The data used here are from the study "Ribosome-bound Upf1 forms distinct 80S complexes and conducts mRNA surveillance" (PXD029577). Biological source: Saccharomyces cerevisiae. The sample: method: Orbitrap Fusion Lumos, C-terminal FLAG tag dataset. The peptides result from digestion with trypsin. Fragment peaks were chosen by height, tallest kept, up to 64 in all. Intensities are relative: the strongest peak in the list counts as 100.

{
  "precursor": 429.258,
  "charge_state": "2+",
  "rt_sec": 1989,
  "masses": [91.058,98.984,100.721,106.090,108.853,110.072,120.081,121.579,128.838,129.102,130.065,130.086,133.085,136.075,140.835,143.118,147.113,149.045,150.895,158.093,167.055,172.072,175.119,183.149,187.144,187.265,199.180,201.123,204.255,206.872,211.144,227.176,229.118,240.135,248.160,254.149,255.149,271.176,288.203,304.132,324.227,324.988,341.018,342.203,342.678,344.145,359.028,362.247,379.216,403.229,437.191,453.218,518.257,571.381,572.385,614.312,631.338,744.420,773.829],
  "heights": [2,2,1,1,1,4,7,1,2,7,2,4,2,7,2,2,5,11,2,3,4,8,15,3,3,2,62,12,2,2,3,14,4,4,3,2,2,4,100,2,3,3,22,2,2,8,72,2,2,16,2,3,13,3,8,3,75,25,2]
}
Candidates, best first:
1) IIIDDIR (60%)
2) LLIDDLR (40%)
Leucine and isoleucine cannot be told apart here.
Neutral mass: 856.501 Da
Fragment ions (first sequence): {"288.203": "y2", "631.338": "y5", "199.180": "a2", "744.420": "y6", "403.229": "y3", "175.119": "y1", "227.176": "b2", "518.257": "y4", "201.123": "ID-CO internal", "344.145": "IDD internal", "271.176": "y2-NH3", "229.118": "ID internal", "614.312": "y5-NH3", "158.093": "y1-NH3", "342.203": "IID internal"}